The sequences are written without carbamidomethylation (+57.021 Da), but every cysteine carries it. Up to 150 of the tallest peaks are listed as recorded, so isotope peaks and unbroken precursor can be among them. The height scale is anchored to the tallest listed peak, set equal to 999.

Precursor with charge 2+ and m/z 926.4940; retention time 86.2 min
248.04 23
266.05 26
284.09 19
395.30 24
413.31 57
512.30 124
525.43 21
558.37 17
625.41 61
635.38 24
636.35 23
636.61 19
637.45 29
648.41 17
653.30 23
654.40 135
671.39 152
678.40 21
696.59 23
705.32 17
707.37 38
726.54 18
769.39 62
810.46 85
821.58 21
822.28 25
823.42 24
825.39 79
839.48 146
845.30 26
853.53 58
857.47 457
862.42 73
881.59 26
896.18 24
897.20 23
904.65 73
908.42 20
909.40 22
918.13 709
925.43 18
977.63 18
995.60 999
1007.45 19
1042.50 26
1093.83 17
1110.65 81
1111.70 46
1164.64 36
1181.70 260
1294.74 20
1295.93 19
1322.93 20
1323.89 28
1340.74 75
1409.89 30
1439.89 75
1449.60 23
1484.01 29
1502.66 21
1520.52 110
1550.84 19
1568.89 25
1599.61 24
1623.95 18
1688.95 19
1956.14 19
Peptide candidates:
1. TTIQNIADGGANAIVEHK (prob. 0.99)
Chemical formula: C78H130N24O28
Calculated mass: 1850.9486 Da
Cleavages seen: 12 of 17
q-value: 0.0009
Species: Desulfonema magnum
Precursor neutral mass: 1850.973 Da
Stretches of unproven order: T1-N5
Marked peaks: 395.30: y3-H2O | 413.31: y3 | 512.30: y4 | 558.37: b5 | 625.41: y5 | 653.30: b6-H2O | 654.40: b6-NH3 | 671.39: b6 | 678.40: y6-H2O | 696.59: y6 | 810.46: y7 | 839.48: b8-H2O | 853.53: b17²⁺ | 857.47: b8 | 881.59: y8 | 977.63: y10-H2O | 995.60: y10 | 1042.50: b11 | 1110.65: y11 | 1111.70: y11 isotope | 1164.64: y12-NH3 | 1181.70: y12 | 1294.74: y13 | 1295.93: y13 isotope | 1340.74: b14 | 1439.89: b15 | 1550.84: b16-H2O | 1568.89: b16

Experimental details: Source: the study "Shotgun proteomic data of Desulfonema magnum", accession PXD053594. Species sampled: Desulfonema magnum str. Montpellier. Experimental condition: material: cells; medium: 4-hydroxybenzoate; extract: whole-cell lysate, in-solution tryptic digest (shotgun). Protein cleavage by trypsin. Instrument used: Bruker Daltonics amaZon series. Fragment tolerance: 0.5 m/z.